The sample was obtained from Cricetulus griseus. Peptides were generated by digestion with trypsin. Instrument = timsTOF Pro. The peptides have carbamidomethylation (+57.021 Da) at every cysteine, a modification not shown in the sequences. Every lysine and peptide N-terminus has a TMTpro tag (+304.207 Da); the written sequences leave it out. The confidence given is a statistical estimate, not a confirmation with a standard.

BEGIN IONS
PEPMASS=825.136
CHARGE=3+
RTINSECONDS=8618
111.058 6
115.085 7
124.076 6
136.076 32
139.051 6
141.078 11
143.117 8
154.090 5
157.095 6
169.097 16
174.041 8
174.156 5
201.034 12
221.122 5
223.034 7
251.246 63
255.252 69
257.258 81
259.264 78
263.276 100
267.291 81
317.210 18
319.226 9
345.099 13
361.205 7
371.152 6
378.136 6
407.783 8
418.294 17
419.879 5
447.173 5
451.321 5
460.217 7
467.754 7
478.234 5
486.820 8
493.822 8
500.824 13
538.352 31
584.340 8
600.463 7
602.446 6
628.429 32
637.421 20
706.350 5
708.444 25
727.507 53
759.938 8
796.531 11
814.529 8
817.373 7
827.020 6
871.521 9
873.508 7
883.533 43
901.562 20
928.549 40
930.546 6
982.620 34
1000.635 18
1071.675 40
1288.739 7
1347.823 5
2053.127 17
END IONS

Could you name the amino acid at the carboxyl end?
K (lysine).

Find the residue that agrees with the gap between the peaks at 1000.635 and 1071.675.
Delta = 71.040; match: alanine (A) (residue mass 71.037).

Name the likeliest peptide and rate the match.
LPIVSSVACGASVGYAVSK
Conf.: 99%

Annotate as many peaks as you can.
ion	m/z
immonium Y	136.076
b1	418.294
y1	451.321
y2	538.352
y9-H2O^2	584.340
b3	628.429
y3	637.421
y4	708.444
b4	727.507
b5-H2O	796.531
b5	814.529
y5	871.521
b6	901.562
y6	928.549
b7-H2O	982.620
b7	1000.635
b8	1071.675
b10	1288.739

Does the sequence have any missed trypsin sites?
Zero missed sites.

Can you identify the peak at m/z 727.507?
At m/z 727.507: b4, corresponding to the first 4 residues (LPIV), charge 1+.

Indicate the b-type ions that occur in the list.
b1, b3, b4, b5, b6, b7, b8 and b10.